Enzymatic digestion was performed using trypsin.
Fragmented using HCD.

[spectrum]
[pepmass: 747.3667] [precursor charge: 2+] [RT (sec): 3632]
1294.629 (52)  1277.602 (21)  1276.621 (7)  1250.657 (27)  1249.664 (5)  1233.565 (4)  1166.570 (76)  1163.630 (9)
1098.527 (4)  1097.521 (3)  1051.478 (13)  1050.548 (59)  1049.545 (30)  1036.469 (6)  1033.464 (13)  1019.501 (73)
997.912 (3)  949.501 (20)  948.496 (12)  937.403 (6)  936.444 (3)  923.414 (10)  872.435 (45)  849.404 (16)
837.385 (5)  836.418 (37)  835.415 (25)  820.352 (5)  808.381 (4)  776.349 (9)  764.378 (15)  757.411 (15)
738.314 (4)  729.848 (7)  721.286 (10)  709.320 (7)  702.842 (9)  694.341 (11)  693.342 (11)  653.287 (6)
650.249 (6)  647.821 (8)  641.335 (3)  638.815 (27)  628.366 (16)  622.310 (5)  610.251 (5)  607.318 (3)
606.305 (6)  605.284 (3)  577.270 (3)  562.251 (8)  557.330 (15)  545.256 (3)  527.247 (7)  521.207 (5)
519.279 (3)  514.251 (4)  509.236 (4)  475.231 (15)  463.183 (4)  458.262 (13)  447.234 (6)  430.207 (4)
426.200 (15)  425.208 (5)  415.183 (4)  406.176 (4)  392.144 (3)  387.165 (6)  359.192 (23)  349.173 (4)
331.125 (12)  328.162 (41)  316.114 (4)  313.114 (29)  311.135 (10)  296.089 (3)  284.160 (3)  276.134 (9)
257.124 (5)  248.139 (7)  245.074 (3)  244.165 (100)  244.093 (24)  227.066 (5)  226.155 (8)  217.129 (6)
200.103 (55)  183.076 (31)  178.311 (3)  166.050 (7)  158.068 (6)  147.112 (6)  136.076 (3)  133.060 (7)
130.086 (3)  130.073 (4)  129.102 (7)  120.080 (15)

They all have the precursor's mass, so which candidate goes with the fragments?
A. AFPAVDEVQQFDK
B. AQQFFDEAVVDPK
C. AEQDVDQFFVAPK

B (AQQFFDEAVVDPK). Matches among the b and y ions: 1 for A, 17 for B and 3 for C.

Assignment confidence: confident
Fragment matches: y2 = 244.165, y10 = 1166.570, y9 = 1019.501, b2 = 200.103, y11 = 1294.629, y8 = 872.435, b3 = 328.162, b2-NH3 = 183.076, y11-H2O++ = 638.815, y3 = 359.192, y11-NH3 = 1277.602, y6 = 628.366, y7 = 757.411, y5 = 557.330, b4 = 475.231, Imm-F = 120.080, y4 = 458.262, b3-NH3 = 311.135, y12-H2O++ = 702.842, internal QF = 276.134, y2-H2O = 226.155, y11++ = 647.821, y11-H2O = 1276.621, internal QF-CO = 248.139, y1-H2O = 129.102, b8 = 937.403, a4 = 447.234, y1 = 147.112, b9 = 1036.469, internal QQ = 257.124, internal DEAV = 415.183, internal FDEA = 463.183, internal DEA = 316.114, internal FDE = 392.144, y1-NH3 = 130.086
Looks chimeric with: DQSITIAASSGLSDK [z=2] - b2 = 244.093, b3 = 331.125, y3 = 349.173, y5 = 519.279, b5 = 545.256, y6 = 606.305, y7 = 693.342, y8 = 764.378, y9 = 835.415, y10 = 948.496, y11 = 1049.545, y13 = 1249.664